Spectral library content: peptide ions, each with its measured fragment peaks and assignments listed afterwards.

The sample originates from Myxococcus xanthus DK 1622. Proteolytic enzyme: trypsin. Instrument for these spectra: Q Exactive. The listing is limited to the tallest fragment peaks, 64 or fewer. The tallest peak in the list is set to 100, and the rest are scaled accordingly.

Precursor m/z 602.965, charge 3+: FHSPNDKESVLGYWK
```text
129.102	54 y1-H2O
130.087	20 y1-NH3
136.076	29 Y immonium
145.097	9
147.113	23 y1
157.098	7 int. SP-CO
159.092	45 W immonium
159.113	5 int. SV-CO
166.061	20
169.134	4
173.092	8
175.119	6
185.092	7 int. SP
185.165	4
187.108	4 int. SV
192.077	5
195.113	5
197.128	4
209.103	20
212.119	16
215.139	4
219.134	7
225.098	14 int. HS
226.119	5
244.130	4 int. DK
257.140	29 a2
268.108	31
280.141	8
285.135	100 b2
288.170	5
316.165	5 y2-NH3
327.130	5 int. PND
333.192	32 y2
354.155	9 b3-H2O
367.234	4
372.166	22 b3
387.172	4
395.678	5
404.685	4
414.160	8 int. SPND
455.223	6 int. PNDK
469.213	5
496.255	5 y3
520.290	8
548.270	5
553.276	23 y4
553.942	6 y14³⁺
585.290	7
596.964	4 prec-H2O³⁺
649.334	4 y5-NH3
653.292	5
666.363	22 y5
671.302	5 int. PNDKES
698.290	7 b6
718.363	13 y12²⁺
752.874	6 y13-H2O²⁺
760.866	4
761.879	25 y13²⁺
765.431	8 y6
852.462	25 y7
925.486	4
963.495	5 y8-H2O
981.501	15 y8
996.527	9
```
Reliability: firm, 99%

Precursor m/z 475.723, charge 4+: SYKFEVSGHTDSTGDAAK
```text
136.076	41 Y immonium
143.118	70
147.113	86 y1
155.081	21
157.133	27
158.093	15
159.076	14
171.113	26
173.092	8
175.119	64
178.086	13
183.149	16
185.128	13
194.624	13
195.087	8
201.123	19 y2-NH3
204.135	8
218.150	30 y2
223.107	100 a2
225.098	8
244.092	15 int. GDA
244.165	24
249.122	14
252.137	15
277.117	18
282.119	14 int. SGH
284.124	41
289.187	42 y3
292.166	8
335.211	70
345.201	30
373.695	16
392.724	23
404.214	16 y4
413.545	23
423.229	84
438.549	100
440.225	8
456.293	14
457.251	49
458.235	32
461.235	33 y5
478.749	24
492.722	22 y10-H2O²⁺
498.192	8
501.730	21 y10²⁺
515.762	54
526.264	22 b4
529.272	25
555.784	14
562.282	8 y6
564.798	52
565.292	19
573.755	32 y12²⁺
608.793	22
620.305	23
628.819	21
649.312	21 y7
655.312	32 b5
657.319	48
702.389	14
764.341	16 y8
865.387	34 y9
1030.510	21
```
Reliability: firm, 99%

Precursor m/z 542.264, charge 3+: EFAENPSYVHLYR
```text
120.081	100 F immonium
129.102	28
130.065	18
130.087	14
132.081	11
136.076	63 Y immonium
147.113	15
155.082	9
157.097	20 int. PS-CO
159.091	39
167.082	10 int. PS-H2O
170.060	20
173.092	30 int. AE-CO
175.119	41 y1
185.092	20 int. PS
186.091	21
199.072	9
201.087	63 int. AE
204.102	9
212.103	13 int. NP
223.108	11
226.082	21 int. EN-H2O
231.113	87
233.092	11
244.093	14 int. EN
244.166	10
249.123	93 a2
255.153	12
259.108	22 b2-H2O
265.081	13
277.119	15 b2
288.203	12
294.666	21 y4²⁺
297.119	7 int. AEN-H2O
302.150	13
304.129	23
312.180	10
315.130	13 int. AEN
324.101	14
330.145	31 b3-H2O
338.182	26 y2
348.155	22 b3
360.198	21
372.163	8
395.139	12
425.733	10 y6²⁺
451.267	33 y3
469.250	18 y7²⁺
473.282	13
508.770	9 y8-H2O²⁺
517.775	98 y8²⁺
557.771	11
566.283	12 y9-NH3²⁺
574.796	16 y9²⁺
588.325	84 y4
601.296	15
630.315	9 y10-H2O²⁺
630.807	10 y10-NH3²⁺
687.394	55 y5
714.378	8
800.427	13
850.458	53 y6
937.490	50 y7
1034.543	46 y8
```
Reliability: firm, 99%

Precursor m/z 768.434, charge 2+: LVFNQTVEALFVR
```text
110.072	4
120.081	100 F immonium
129.102	6
132.077	4
136.076	7
147.113	4
169.134	10
175.119	28 y1
185.165	69 a2
197.128	7
213.160	53 b2
217.097	6
219.114	4
219.149	5 int. VF-CO
226.082	4
234.123	5 int. FN-CO
243.109	10 int. NQ
245.092	7
247.145	3 int. VF
262.119	22 int. FN
268.166	7
274.187	9 y2
279.145	5
312.180	7
315.206	4
360.228	5 b3
369.188	9
373.150	7
390.177	11 int. FNQ
421.256	18 y3
429.249	4
456.187	4
474.273	4 b4
486.732	5
498.241	5
522.797	5 y9-H2O²⁺
534.338	10 y4
571.305	4
571.789	5
581.266	6
605.378	23 y5
716.413	3 y6-H2O
725.370	4
728.334	12
734.420	44 y6
812.400	10
833.488	37 y7
847.407	5
875.404	23
934.536	62 y8
943.436	9
1014.474	10
1044.577	6 y9-H2O
1045.574	9 y9-NH3
1062.595	25 y9
1071.516	3
1142.565	10
1159.614	6 y10-NH3
1161.541	7
1162.560	4
1176.638	28 y10
1232.583	7
1306.686	8 y11-NH3
1323.706	28 y11
```
Reliability: firm, 99%